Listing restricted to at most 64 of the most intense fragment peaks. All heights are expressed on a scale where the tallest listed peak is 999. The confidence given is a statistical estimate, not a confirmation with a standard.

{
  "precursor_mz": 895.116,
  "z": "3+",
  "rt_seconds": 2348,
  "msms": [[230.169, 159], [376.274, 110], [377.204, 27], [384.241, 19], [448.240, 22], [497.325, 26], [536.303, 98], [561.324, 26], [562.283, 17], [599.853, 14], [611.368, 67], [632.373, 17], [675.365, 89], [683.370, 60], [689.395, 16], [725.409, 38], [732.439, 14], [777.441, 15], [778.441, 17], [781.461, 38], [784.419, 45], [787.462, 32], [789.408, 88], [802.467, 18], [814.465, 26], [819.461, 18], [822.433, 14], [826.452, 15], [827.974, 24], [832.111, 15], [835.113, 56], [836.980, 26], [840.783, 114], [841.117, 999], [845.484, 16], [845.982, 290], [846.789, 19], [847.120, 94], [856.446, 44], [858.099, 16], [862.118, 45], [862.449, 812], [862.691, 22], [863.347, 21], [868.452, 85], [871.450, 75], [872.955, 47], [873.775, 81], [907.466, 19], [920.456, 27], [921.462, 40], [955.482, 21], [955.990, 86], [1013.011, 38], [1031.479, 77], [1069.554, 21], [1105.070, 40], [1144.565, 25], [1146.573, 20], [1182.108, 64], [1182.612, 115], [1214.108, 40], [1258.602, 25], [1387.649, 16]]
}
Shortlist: {"(+229.16)-M(+15.99)AINPS(+79.97)K(+229.16)ENLC(+57.02)STFC(+57.02)K(+229.16)": "confident"}
Theoretical neutral mass: 2682.3189 Da
Explained intensity: 45%
Bond coverage: 14 of 15
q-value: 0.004
Species: Bos taurus
Measured neutral mass: 2682.326 Da
Order taken from the database: P5-S6
Fragment ions: 230.17 (whole tag), 376.27 (y1+), 377.20 (b1+), 384.24 (b2-CH4SO+), 448.24 (b2+), 497.33 (b3-CH4SO+), 536.30 (y2+), 561.32 (b3+), 599.85 (b7-H3PO4++), 611.37 (b4-CH4SO+), 675.37 (b4+), 683.37 (y3+), 784.42 (y4+), 862.45 (precursor-H3PO4+++), 871.45 (y5+), 872.96 (y10++), 873.78 (precursor-CH4SO+++), 907.47 (y11-H3PO4++), 955.99 (y12-H3PO4++), 1013.01 (y13-H3PO4++), 1031.48 (y6+), 1069.55 (y14-H3PO4++), 1105.07 (y15-H3PO4++), 1144.57 (y7+), 1258.60 (y8+), 1387.65 (y9+)

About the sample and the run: The biological source of the sample is Clostridium acetobutylicum. Cells ground in liquid nitrogen, lysed in urea, trypsin digested, TMT labelled, high-pH reverse-phase fractionation, IMAC phosphopeptide enrichment, LC-MS/MS on Q Exactive. Recorded for this sample: medium: P2 fermentation medium. Proteins were digested with trypsin. The instrument in this experiment was Q Exactive; ions were fragmented by HCD.